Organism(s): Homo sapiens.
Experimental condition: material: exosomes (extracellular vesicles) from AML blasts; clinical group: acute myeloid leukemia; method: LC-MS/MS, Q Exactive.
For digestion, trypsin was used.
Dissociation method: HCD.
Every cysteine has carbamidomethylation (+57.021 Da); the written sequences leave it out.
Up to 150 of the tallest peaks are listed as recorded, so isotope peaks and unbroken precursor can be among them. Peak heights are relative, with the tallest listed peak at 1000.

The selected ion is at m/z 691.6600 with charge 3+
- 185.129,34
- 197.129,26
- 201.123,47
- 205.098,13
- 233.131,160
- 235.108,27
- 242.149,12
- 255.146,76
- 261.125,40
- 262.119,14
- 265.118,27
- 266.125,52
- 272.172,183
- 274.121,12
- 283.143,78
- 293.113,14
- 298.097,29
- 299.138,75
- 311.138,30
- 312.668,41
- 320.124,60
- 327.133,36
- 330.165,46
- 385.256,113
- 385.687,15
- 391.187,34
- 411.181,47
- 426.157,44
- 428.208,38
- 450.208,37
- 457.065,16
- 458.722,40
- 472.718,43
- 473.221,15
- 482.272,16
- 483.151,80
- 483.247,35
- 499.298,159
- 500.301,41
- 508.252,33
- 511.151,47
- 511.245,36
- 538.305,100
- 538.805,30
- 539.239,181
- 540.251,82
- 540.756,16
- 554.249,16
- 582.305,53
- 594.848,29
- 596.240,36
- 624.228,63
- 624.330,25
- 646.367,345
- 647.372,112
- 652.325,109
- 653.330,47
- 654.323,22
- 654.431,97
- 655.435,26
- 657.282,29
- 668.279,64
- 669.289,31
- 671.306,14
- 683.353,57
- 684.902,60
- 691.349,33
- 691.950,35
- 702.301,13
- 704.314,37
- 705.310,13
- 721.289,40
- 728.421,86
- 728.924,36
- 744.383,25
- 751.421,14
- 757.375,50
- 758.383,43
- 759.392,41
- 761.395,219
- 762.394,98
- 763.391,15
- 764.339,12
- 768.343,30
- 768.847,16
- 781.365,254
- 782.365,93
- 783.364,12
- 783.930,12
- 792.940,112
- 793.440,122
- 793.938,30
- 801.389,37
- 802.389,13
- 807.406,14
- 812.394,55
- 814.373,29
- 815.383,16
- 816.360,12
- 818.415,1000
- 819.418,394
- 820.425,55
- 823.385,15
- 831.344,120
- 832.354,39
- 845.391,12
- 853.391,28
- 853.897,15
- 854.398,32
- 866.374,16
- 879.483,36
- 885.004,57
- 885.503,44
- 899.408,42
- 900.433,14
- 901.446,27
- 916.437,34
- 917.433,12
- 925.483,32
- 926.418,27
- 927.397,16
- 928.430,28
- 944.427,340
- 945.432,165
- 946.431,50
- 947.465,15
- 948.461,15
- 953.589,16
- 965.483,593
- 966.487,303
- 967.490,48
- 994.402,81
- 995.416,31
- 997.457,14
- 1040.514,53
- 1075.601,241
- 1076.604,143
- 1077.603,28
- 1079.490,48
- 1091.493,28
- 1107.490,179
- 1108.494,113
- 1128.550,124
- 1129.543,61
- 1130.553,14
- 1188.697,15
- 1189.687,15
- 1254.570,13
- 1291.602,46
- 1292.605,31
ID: ICHQIEYYFGDFNLPR selected as M+1
Conf.: fairly high
Chemical formula: C96H134N24O26S; Share of listed intensity explained: 64%; From protein: Lupus La protein (SSB, P05455); Position in protein: 17-32; Taxon: Homo sapiens; Order taken from the database: I1-C2, P15-R16
Interpreted peaks: [(818.42, "y7+"), (965.48, "y8+"), (819.42, "y7+ isotope"), (646.37, "y5+"), (944.43, "b7+"), (966.49, "y8+ isotope"), (781.37, "b6+"), (761.40, "y6+"), (272.17, "y2+"), (539.24, "b4+"), (1107.49, "b8+"), (945.43, "b7+ isotope"), (499.30, "y4+"), (1128.55, "y9+"), (1108.49, "b8+ isotope"), (385.26, "y3+"), (647.37, "y5+ isotope"), (652.33, "b5+"), (762.39, "y6+ isotope"), (782.37, "b6+ isotope"), (283.14, "internal YF-CO"), (255.15, "y2-NH3+"), (299.14, "internal YY-CO"), (320.12, "internal FGD"), (820.43, "y7+ 2nd isotope"), (266.13, "internal HQ"), (946.43, "b7+ 2nd isotope"), (967.49, "y8+ 2nd isotope"), (1079.49, "a8+"), (411.18, "b3+"), (653.33, "b5+ isotope"), (1291.60, "y10+"), (426.16, "internal CHQ"), (472.72, "b7++"), (500.30, "y4+ isotope"), (801.39, "y7-NH3+"), (327.13, "internal YY"), (511.25, "a4+"), (483.25, "y8++"), (916.44, "a7+"), (391.19, "b6++"), (508.25, "internal HQIE"), (1292.61, "y10+ isotope"), (311.14, "internal YF"), (298.10, "internal CH"), (926.42, "b7-H2O+"), (265.12, "internal EY-CO"), (624.33, "a5+"), (554.25, "b8++"), (927.40, "b7-NH3+"), (482.27, "y4-NH3+"), (948.46, "y8-NH3+"), (763.39, "y6+ 2nd isotope"), (473.22, "b7++ isotope"), (947.47, "y8-H2O+"), (262.12, "internal FN"), (293.11, "internal EY"), (205.10, "internal FG"), (1254.57, "b9+"), (802.39, "y7-NH3+ isotope"), (764.34, "b6-NH3+"), (917.43, "a7+ isotope"), (274.12, "b2+"), (783.36, "b6+ 2nd isotope"), (242.15, "internal QI")]